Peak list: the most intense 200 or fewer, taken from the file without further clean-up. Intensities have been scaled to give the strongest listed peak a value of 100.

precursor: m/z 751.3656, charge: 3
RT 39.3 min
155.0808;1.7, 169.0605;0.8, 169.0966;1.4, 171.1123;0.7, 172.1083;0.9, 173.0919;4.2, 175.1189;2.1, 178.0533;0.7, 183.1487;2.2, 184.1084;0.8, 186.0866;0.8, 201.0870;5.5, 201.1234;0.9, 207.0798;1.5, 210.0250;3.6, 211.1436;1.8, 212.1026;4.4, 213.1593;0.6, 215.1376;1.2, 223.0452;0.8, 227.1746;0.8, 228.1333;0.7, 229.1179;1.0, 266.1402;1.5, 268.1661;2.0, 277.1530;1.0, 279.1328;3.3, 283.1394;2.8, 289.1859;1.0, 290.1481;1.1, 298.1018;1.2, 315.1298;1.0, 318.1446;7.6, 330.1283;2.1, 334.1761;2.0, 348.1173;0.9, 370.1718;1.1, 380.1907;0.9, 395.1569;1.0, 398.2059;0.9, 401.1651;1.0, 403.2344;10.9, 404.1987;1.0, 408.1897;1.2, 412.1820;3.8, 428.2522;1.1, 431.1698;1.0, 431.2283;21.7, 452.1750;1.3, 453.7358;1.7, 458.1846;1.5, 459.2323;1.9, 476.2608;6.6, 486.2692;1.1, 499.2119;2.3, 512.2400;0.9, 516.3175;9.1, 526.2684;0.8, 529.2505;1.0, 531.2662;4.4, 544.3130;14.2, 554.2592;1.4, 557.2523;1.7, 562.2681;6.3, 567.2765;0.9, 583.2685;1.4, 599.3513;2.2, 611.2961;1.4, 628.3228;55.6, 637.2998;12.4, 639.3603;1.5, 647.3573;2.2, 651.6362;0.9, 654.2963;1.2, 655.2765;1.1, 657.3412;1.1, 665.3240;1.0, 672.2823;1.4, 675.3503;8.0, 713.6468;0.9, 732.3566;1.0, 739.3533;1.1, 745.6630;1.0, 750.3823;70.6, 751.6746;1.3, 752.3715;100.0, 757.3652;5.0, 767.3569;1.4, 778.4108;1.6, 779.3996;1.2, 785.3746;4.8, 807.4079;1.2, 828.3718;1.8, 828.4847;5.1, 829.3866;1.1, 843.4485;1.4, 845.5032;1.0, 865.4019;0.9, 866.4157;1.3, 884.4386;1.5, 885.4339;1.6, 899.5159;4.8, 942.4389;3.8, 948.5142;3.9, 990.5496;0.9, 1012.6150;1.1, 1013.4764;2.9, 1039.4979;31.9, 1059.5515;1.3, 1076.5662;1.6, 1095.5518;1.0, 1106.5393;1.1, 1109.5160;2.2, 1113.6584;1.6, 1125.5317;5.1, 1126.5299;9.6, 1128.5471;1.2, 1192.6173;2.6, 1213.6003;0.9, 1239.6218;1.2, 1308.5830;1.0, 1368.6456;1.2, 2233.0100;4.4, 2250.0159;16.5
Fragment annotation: y1+ 175.1189 | y4+ 531.2662 | y4++ 266.1402 | y5+ 628.3228 | y6+ 757.3652 | y8+ 942.4389 | y9+ 1039.4979 | y10+ 1126.5299 | y11+ 1239.6218 | y12+ 1368.6456 | b2+ 201.0870 | b3+ 330.1283 | b4+ 401.1651 | b5+ 458.1846 | b6+ 557.2523 | b7+ 672.2823 | b8+ 785.3746 | b9+ 884.4386 | b10+ 1013.4764 | b12+ 1213.6003 | y5-NH3+ 611.2961 | y6-H2O+ 739.3533 | y10-NH3+ 1109.5160 | b8-H2O+ 767.3569 | b9-H2O+ 866.4157 | a2+ 173.0919 | internal-AGV 228.1333 | internal-PNA 283.1394 | internal-NAE 315.1298 | internal-SPNA 370.1718 | internal-PNAE 412.1820 | b9+ 13C 885.4339
Interpretation: AEEAGVDLVEISPNAEPPVC[Carbamidomethyl]R (99%)
PTMs: carbamidomethylation on C20
Calculated mass: 2251.0791 Da
Mass error: -1.8 ppm
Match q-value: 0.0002

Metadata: Proteolysis was carried out with trypsin. Measurements were performed with Q Exactive Plus as the instrument.